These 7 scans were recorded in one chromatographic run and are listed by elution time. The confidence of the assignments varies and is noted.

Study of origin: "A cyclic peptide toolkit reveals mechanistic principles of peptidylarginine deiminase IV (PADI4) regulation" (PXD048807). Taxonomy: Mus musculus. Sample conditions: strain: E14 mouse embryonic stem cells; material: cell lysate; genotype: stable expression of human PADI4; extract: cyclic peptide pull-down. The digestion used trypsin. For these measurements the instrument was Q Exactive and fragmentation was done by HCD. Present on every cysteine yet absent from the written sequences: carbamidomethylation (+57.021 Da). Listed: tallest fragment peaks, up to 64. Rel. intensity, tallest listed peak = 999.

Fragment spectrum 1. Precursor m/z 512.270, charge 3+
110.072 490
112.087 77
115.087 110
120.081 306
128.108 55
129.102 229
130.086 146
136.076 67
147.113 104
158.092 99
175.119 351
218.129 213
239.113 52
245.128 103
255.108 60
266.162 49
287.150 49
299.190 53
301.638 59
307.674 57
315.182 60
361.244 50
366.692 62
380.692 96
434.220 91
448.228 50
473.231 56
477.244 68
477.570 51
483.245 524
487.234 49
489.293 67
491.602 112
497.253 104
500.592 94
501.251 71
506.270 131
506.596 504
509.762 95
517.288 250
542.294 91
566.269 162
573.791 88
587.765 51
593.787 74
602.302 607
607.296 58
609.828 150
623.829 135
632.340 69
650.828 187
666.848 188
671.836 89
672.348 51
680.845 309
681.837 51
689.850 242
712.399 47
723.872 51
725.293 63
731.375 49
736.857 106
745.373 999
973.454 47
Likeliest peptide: none found

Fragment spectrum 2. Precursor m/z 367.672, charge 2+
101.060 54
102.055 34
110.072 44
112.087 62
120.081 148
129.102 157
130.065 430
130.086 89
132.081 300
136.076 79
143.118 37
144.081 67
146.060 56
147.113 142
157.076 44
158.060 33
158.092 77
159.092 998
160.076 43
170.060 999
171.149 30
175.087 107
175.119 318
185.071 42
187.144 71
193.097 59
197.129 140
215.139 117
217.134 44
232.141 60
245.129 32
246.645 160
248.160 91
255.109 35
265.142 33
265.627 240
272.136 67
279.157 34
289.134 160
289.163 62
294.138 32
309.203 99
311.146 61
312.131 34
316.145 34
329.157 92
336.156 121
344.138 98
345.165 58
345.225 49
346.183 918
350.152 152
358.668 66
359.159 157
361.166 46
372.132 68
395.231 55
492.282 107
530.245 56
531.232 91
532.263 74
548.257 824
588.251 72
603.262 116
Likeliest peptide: unidentified

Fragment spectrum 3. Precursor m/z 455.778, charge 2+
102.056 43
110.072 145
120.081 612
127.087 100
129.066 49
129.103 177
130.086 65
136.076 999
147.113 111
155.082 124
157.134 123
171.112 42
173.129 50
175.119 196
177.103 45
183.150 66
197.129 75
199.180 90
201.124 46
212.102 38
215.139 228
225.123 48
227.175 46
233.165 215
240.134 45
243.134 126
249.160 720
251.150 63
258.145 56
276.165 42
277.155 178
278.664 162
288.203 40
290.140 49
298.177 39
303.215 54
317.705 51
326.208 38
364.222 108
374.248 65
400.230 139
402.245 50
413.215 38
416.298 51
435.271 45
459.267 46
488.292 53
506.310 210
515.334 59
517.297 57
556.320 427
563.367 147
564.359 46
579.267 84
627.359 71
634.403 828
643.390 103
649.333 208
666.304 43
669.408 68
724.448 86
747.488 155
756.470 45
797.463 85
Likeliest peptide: YLAFLRK
ID confidence: 95%
Other contenders: none
Chemical formula: C45H71N11O9 | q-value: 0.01
Assigned peaks:
* 147.11 = y1
* 303.22 = y2
* 416.30 = y3
* 563.37 = y4
* 634.40 = y5
* 317.71 = y5++
* 747.49 = y6
* 374.25 = y6++
* 277.16 = b2
* 129.10 = y1-H2O
* 130.09 = y1-NH3
* 249.16 = a2
* 120.08 = Imm-F
* 136.08 = Imm-Y

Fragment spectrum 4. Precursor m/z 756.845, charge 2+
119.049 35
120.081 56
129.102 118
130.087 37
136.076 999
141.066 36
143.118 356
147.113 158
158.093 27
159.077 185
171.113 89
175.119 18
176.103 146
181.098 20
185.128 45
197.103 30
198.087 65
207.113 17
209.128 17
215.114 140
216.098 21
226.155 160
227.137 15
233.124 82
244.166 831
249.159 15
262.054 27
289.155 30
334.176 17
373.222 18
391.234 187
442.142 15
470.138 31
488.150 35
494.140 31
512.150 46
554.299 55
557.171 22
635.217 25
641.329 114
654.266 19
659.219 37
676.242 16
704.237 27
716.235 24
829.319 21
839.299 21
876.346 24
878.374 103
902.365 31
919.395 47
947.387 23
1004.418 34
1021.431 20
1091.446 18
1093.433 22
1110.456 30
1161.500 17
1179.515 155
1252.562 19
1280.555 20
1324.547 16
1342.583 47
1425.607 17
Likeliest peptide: unknown

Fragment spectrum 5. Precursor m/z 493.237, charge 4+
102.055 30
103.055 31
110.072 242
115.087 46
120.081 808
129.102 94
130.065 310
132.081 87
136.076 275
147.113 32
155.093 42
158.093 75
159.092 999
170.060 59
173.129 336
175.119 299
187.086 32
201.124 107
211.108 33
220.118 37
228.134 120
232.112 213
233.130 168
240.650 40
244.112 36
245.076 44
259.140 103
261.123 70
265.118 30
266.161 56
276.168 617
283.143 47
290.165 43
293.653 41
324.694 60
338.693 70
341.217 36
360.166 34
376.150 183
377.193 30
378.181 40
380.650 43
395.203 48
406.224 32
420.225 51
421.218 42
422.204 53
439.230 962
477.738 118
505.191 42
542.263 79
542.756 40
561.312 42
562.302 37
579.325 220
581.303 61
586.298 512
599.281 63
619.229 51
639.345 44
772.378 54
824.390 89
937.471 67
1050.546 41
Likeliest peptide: unidentified

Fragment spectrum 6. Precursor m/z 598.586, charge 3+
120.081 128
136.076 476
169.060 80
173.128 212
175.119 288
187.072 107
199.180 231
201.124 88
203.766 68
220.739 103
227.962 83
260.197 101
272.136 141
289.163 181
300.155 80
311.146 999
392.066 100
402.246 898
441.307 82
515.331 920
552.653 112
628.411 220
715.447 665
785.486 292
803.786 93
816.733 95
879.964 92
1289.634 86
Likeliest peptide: unassigned

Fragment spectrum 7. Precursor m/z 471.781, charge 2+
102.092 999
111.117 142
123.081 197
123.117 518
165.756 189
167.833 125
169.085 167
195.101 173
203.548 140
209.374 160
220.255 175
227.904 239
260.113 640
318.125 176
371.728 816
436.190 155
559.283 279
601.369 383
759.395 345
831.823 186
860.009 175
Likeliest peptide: unidentified